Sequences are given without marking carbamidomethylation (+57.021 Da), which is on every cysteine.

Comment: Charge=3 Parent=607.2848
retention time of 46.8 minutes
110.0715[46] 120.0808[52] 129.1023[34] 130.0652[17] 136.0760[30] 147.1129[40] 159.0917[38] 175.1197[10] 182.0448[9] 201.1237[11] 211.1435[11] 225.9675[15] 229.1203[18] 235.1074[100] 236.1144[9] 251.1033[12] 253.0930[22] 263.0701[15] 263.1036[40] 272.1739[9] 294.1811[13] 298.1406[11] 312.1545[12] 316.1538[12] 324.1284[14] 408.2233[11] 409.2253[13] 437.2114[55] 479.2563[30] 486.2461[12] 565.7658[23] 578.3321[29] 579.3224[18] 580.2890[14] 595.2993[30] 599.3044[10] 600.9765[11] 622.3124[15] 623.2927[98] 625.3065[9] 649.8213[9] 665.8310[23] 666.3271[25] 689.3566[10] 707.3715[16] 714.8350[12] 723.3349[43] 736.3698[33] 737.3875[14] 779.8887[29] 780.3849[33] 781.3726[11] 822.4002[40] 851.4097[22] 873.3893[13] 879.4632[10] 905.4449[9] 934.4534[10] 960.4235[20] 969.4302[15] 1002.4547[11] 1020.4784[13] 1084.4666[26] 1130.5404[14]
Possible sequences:
  HDALWIDM(+15.99)N(+0.98)EVANFK - firm
PTMs: oxidation on M8 and deamidation on N9
Molecular formula: C81H118N20O26S
Calculated mass: 1818.8247 Da
Bond coverage: 13 of 14
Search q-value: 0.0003
Precursor neutral mass: 1818.833 Da
Residues the ladder does not order: H1-D2
Peak identities:
H immonium	110.0715
F immonium	120.0808
y1-H2O	129.1023
y1	147.1129
W immonium	159.0917
int. ID-CO	201.1237
int. ID	229.1203
b2	253.0930
int. DM(+15.99)	263.0701
y2	294.1811
b5^2	312.1545
b3	324.1284
y3	408.2233
b4	437.2114
y4	479.2563
y5	578.3321
a5	595.2993
b5	623.2927
y6-H2O	689.3566
y6	707.3715
b6	736.3698
y7	822.4002
b7	851.4097
y8	969.4302
y9	1084.4666

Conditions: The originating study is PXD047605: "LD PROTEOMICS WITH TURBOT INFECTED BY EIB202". The sample was obtained from Scophthalmus maximus. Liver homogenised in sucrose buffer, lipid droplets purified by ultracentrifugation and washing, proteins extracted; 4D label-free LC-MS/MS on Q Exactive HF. Sample details: material: liver lipid droplets; time: 48 hours post-injection; treatment: PBS injection (control). Protein cleavage by trypsin. How were the spectra acquired? On Q Exactive HF, using HCD.